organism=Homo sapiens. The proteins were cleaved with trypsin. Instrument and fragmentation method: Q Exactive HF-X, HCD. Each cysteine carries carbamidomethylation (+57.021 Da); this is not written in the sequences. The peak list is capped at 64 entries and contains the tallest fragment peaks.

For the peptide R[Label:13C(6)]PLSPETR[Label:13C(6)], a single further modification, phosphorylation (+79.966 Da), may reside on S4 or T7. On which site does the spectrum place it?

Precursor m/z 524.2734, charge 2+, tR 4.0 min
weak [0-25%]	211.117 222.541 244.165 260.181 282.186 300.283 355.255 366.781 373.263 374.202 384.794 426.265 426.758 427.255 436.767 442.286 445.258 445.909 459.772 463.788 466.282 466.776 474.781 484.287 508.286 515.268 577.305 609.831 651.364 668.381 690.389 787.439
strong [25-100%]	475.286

The modification is on S4: R[Label:13C(6)]PLS[Phospho]PETR[Label:13C(6)]. The site that agrees with y2 at 282.186 and y4 at 508.286 is S4 and not T7.

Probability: 99%
Ions assigned: 282.186 = y2, 508.286 = y4, 260.181 = b2, 373.263 = b3, 577.305 = y5-H3PO4, 690.389 = y6-H3PO4, 787.439 = y7-H3PO4, 355.255 = b3-H2O, 442.286 = b4-H3PO4, 668.381 = b6-H3PO4, 475.286 = prec-H3PO4++, 515.268 = prec-H2O++